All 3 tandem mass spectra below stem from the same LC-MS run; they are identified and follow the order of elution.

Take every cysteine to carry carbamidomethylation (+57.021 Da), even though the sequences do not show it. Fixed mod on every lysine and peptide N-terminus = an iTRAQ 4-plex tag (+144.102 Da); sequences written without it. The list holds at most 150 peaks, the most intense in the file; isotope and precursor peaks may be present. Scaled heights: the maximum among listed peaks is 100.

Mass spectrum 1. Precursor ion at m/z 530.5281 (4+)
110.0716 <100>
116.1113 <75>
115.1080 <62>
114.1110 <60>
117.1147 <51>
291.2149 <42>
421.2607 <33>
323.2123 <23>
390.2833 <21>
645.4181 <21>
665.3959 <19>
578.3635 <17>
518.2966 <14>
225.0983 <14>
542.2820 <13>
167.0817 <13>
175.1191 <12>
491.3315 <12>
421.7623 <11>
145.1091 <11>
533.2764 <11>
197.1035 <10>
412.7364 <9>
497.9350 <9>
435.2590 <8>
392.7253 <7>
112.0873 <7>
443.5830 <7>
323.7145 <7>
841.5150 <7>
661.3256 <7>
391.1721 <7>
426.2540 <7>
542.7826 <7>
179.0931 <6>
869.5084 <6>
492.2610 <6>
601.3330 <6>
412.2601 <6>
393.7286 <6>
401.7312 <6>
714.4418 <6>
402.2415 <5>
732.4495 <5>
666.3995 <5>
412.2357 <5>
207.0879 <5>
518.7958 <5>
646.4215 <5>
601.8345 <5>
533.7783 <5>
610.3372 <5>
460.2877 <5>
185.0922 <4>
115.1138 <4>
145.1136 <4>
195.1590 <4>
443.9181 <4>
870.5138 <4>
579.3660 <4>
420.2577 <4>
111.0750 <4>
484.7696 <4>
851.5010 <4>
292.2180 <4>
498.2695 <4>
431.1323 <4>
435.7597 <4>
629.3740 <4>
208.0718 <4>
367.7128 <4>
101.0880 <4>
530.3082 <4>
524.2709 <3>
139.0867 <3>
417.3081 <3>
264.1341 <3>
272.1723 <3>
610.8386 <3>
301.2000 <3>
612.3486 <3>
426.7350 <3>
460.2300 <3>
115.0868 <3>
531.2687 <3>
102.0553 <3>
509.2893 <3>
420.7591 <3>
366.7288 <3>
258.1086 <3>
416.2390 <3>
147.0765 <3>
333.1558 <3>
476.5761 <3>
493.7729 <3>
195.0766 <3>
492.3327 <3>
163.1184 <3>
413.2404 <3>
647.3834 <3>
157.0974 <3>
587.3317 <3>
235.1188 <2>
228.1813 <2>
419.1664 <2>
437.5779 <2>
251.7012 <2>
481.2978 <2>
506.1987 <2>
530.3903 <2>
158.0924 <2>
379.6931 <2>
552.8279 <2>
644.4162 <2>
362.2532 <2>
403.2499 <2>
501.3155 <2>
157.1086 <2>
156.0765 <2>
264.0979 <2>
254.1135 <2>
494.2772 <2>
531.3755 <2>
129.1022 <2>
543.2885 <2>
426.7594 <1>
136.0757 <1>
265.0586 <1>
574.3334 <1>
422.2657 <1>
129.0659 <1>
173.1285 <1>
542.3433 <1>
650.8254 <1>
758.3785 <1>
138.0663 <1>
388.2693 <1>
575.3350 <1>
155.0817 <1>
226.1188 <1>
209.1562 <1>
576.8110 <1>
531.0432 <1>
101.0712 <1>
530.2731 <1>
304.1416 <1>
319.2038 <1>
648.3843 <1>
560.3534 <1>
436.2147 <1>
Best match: KIDSHPS[Phospho]PSHSSTVK (confidence 95%)
Ion assignments:
| m/z | ion |
|---|---|
| 110.0716 | imm. H |
| 116.1113 | tag reporter |
| 115.1080 | tag reporter |
| 114.1110 | tag reporter |
| 117.1147 | tag reporter |
| 291.2149 | y1+ |
| 323.2123 | b3++ |
| 390.2833 | y2+ |
| 645.4181 | b3+ |
| 665.3959 | y5+ |
| 578.3635 | y4+ |
| 518.2966 | b7-H3PO4++ |
| 225.0983 | SH internal |
| 167.0817 | PS-H2O internal |
| 491.3315 | y3+ |
| 145.1091 | cleaved tag |
| 197.1035 | SH-CO internal |
| 435.2590 | b5++ |
| 392.7253 | y6-H2O++ |
| 323.7145 | b3++ 13C |
| 841.5150 | a5+ |
| 426.2540 | b5-H2O++ |
| 869.5084 | b5+ |
| 401.7312 | y6++ |
| 714.4418 | b4-H2O+ |
| 732.4495 | b4+ |
| 666.3995 | y5+ 13C |
| 207.0879 | SH-H2O internal |
| 518.7958 | b7-H3PO4++ 13C |
| 646.4215 | b3+ 13C |
| 610.3372 | b9-H3PO4++ |
| 185.0922 | PS internal |
| 115.1138 | tag reporter |
| 870.5138 | b5+ 13C |
| 579.3660 | y4+ 13C |
| 111.0750 | imm. H 13C |
| 484.7696 | y8-H2O++ |
| 851.5010 | b5-H2O+ |
| 292.2180 | y1+ 13C |
| 435.7597 | b5++ 13C |
| 417.3081 | b1+ |
| 610.8386 | b9-H3PO4++ 13C |
| 366.7288 | b4++ |
| 493.7729 | y8++ |
| 492.3327 | y3+ 13C |
| 647.3834 | y5-H2O+ |
| 157.0974 | PS-CO internal |
| 235.1188 | HP internal |
| 494.2772 | y8++ 13C |
| 426.7594 | b5-H2O++ 13C |
| 265.0586 | PS[Phospho] internal |
| 209.1562 | b1++ |
| 576.8110 | y10-H3PO4++ |
| 648.3843 | y5-H2O+ 13C |
| 560.3534 | y4-H2O+ |

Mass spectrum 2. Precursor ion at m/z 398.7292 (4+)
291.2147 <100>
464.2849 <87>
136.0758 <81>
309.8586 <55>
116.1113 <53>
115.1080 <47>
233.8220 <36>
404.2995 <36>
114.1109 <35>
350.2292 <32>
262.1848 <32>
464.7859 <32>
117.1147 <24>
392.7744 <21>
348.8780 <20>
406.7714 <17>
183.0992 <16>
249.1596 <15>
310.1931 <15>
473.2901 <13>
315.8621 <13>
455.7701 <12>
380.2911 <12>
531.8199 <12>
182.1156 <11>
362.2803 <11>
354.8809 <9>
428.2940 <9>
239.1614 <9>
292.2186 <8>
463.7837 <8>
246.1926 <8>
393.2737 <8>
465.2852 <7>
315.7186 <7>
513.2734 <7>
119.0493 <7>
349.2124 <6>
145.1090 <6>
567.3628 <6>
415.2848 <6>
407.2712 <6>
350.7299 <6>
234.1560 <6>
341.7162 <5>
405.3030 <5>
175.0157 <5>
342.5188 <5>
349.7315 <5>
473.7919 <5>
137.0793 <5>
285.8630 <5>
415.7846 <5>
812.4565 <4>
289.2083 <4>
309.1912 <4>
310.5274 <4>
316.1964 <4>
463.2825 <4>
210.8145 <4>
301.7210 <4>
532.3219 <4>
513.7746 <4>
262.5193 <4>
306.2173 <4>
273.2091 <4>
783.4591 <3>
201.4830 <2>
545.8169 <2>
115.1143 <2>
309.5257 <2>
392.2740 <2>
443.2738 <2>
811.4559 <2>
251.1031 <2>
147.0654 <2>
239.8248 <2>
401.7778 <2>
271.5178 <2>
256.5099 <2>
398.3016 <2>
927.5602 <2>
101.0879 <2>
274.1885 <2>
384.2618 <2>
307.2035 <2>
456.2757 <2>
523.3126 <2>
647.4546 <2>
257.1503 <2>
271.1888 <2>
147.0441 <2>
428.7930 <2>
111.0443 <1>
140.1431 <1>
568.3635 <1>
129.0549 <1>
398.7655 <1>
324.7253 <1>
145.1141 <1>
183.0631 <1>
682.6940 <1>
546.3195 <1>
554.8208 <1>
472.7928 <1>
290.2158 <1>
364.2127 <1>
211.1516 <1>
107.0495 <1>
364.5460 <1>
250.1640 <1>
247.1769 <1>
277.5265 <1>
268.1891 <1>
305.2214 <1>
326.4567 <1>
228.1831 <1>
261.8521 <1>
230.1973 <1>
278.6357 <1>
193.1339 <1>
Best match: RKGS[Phospho]LDYLK (confidence 99%)
Ion assignments:
| m/z | ion |
|---|---|
| 291.2147 | y1+ |
| 464.2849 | b6-H3PO4++ |
| 136.0758 | imm. Y |
| 116.1113 | tag reporter |
| 115.1080 | tag reporter |
| 404.2995 | y2+ |
| 114.1109 | tag reporter |
| 350.2292 | b4-H3PO4++ |
| 464.7859 | b6-H3PO4++ 13C |
| 117.1147 | tag reporter |
| 406.7714 | b5-H3PO4++ |
| 292.2186 | y1+ 13C |
| 465.2852 | b6-H3PO4++ 13C2 |
| 315.7186 | b3++ |
| 513.2734 | b6++ |
| 145.1090 | cleaved tag |
| 567.3628 | y3+ |
| 407.2712 | b5-H3PO4++ 13C |
| 350.7299 | b4-H3PO4++ 13C |
| 405.3030 | y2+ 13C |
| 342.5188 | b6+++ |
| 137.0793 | imm. Y 13C |
| 210.8145 | b3+++ |
| 513.7746 | b6++ 13C |
| 545.8169 | b7-H3PO4++ |
| 115.1143 | tag reporter |
| 927.5602 | b6-H3PO4+ |
| 274.1885 | y1-NH3+ |
| 307.2035 | b3-NH3++ |
| 568.3635 | y3+ 13C |
| 546.3195 | b7-H3PO4++ 13C |
| 211.1516 | b3+++ 13C |

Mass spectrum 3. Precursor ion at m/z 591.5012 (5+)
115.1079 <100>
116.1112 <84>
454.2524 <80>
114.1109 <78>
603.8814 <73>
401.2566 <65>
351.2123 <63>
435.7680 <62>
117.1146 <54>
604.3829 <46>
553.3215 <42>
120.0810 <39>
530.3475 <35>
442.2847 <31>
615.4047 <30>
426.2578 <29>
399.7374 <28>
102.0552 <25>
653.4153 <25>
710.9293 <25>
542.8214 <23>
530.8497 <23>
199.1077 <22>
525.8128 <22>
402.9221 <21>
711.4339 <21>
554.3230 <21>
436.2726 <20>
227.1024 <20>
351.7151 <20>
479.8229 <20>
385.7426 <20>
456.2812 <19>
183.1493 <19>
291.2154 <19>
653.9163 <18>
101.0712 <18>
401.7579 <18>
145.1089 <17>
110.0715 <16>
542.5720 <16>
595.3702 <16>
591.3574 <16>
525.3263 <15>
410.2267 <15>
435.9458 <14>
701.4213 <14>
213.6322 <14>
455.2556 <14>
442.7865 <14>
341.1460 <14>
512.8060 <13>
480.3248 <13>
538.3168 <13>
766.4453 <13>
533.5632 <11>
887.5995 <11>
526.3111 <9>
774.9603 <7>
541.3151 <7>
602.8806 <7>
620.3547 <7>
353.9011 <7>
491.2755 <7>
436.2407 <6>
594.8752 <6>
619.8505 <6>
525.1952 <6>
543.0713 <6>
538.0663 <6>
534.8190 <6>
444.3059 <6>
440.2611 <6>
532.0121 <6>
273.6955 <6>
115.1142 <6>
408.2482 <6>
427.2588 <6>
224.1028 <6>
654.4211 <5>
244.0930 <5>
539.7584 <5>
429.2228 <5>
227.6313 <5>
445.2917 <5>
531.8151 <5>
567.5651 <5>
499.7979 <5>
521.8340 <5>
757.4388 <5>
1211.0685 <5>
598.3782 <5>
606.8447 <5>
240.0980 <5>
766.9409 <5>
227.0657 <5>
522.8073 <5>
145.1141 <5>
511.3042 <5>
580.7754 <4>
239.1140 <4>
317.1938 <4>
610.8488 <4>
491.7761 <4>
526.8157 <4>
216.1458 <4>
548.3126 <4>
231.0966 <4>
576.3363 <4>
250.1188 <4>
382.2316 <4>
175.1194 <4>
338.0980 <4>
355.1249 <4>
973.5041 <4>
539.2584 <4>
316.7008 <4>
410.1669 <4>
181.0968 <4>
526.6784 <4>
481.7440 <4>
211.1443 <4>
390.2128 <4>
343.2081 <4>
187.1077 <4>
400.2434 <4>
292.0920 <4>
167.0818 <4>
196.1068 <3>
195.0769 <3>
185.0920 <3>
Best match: ATHVPENS[Phospho]DTEQDVFTAKPARK (confidence 98%)
Ion assignments:
| m/z | ion |
|---|---|
| 115.1079 | tag reporter |
| 116.1112 | tag reporter |
| 454.2524 | b3+ |
| 114.1109 | tag reporter |
| 603.8814 | y8++ |
| 117.1146 | tag reporter |
| 604.3829 | y8++ 13C |
| 553.3215 | b4+ |
| 120.0810 | imm. F |
| 530.3475 | y7++ |
| 615.4047 | y4+ |
| 426.2578 | a3+ |
| 102.0552 | imm. E |
| 653.4153 | y9++ |
| 710.9293 | y10++ |
| 530.8497 | y7++ 13C |
| 199.1077 | PE-CO internal |
| 402.9221 | y8+++ |
| 711.4339 | y10++ 13C |
| 554.3230 | b4+ 13C |
| 227.1024 | PE internal |
| 479.8229 | y6++ |
| 291.2154 | y1+ |
| 653.9163 | y9++ 13C |
| 101.0712 | imm. Q |
| 145.1089 | cleaved tag |
| 110.0715 | imm. H |
| 595.3702 | y8-NH3++ |
| 525.3263 | a4+ |
| 435.9458 | y9+++ |
| 455.2556 | b3+ 13C |
| 341.1460 | PEN internal |
| 480.3248 | y6++ 13C |
| 766.4453 | y11-NH3++ |
| 887.5995 | y5+ |
| 774.9603 | y11++ |
| 353.9011 | y7+++ |
| 436.2407 | b3-H2O+ |
| 594.8752 | y8-H2O++ |
| 444.3059 | y5++ |
| 115.1142 | tag reporter |
| 427.2588 | a3+ 13C |
| 654.4211 | y9++ 13C2 |
| 244.0930 | EN internal |
| 539.7584 | b9-H3PO4++ 13C |
| 227.6313 | b3++ |
| 445.2917 | TAK internal |
| 521.8340 | y7-NH3++ |
| 598.3782 | y4-NH3+ |
| 766.9409 | y11-NH3++ 13C |
| 239.1140 | TH internal |
| 317.1938 | b2+ |
| 216.1458 | b1+ |
| 231.0966 | TE internal |
| 539.2584 | b9-H3PO4++ |
| 481.7440 | b8-H3PO4++ |
| 390.2128 | b6++ |

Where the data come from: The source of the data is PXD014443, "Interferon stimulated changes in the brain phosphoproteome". Source organism: Mus musculus. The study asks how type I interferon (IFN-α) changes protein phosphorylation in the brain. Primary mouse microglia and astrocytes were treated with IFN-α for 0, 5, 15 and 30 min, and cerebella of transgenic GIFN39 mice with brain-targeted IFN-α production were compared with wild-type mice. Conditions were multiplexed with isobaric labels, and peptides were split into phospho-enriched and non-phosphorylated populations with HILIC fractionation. Experimental condition: material: primary astrocytes; extract: singly phosphorylated peptides; fraction: 2. Peptides were generated by digestion with trypsin. Instrument used: Q Exactive.